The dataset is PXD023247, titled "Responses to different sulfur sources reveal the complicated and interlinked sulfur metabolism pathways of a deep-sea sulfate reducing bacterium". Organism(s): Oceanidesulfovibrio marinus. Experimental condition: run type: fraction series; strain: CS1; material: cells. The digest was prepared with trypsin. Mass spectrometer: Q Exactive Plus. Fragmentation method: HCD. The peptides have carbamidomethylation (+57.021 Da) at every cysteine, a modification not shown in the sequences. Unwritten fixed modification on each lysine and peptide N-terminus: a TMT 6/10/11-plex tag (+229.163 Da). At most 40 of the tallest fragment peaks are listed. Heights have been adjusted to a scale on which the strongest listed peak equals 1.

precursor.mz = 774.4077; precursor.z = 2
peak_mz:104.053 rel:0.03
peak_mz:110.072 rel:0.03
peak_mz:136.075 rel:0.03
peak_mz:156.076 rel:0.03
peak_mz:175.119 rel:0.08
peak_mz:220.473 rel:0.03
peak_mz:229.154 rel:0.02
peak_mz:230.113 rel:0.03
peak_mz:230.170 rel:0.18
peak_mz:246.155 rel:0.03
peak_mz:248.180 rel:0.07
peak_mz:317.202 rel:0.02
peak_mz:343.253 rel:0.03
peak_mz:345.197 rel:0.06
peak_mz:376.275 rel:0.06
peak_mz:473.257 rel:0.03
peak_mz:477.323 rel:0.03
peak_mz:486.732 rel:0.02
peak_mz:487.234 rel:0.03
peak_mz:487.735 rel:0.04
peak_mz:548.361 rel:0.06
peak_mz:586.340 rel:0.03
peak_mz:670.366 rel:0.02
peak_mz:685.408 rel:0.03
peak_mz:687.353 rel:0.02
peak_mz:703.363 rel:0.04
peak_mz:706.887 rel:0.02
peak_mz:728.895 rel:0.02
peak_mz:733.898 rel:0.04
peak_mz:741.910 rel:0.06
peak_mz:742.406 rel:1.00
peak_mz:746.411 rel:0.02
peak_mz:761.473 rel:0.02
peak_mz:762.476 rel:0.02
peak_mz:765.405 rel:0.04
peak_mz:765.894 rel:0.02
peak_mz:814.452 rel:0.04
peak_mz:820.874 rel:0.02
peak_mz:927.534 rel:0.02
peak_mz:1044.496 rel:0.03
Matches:
- DQLVELGM[+15.9949]GANR - 99%
Chemical formula: C61[13C]4H111N18[15N]O22S
Mass error: +2.1 ppm
Explained intensity: 66%
Backbone bonds with an ion: 7 of 11
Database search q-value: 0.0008
Observed mass: 1546.801 Da
Order not shown by the fragments: G7-N11
Fragment ions: immonium M = 104.053; y1 = 175.119; intact tag = 230.170; a1 = 317.202; b1 = 345.197; b2 = 473.257; b3 = 586.340; y7-CH4SO = 670.366; b4 = 685.408; p-CH4SO^2 = 742.406; p-H2O^2 = 765.405; p-NH3^2 = 765.894; b5 = 814.452; b6 = 927.534